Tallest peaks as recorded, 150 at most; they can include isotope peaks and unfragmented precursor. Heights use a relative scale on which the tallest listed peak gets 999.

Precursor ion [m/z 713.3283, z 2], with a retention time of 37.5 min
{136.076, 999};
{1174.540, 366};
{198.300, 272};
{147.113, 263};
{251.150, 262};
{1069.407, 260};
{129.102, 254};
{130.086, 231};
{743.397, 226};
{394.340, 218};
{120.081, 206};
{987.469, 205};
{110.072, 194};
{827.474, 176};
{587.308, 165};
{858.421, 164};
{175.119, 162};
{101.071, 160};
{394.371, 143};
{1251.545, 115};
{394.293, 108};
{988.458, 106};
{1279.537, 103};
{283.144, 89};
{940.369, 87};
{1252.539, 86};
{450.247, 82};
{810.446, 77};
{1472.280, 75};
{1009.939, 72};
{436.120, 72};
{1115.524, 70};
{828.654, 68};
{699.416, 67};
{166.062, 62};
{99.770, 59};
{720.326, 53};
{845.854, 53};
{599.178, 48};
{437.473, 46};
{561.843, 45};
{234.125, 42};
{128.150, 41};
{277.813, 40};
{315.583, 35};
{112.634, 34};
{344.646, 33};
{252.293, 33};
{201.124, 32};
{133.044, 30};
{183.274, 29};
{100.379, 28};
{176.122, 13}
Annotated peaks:
ion	m/z
y1+	147.113
y6+	699.416
y7+	827.474
b3+	436.120
b4+	599.178
b7+	940.369
b8+	1069.407
b10+	1279.537
y1-H2O+	129.102
y1-NH3+	130.086
y7-NH3+	810.446
a10+	1251.545
Imm-Q	101.071
Imm-Y	136.076
a10+ isotope	1252.539
Suggested sequence: C[Pyro-carbamidomethyl]EYYQGREPIK
Reliability: likely, 70%
Could also be: something unlisted - unlikely, 30%
Precursor neutral mass: 1424.642 Da

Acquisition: The sample is from Schistosoma mansoni. Sample details: material: esophageal fragment; time: adult, 45 days after mouse infection. Proteolytic enzyme: trypsin.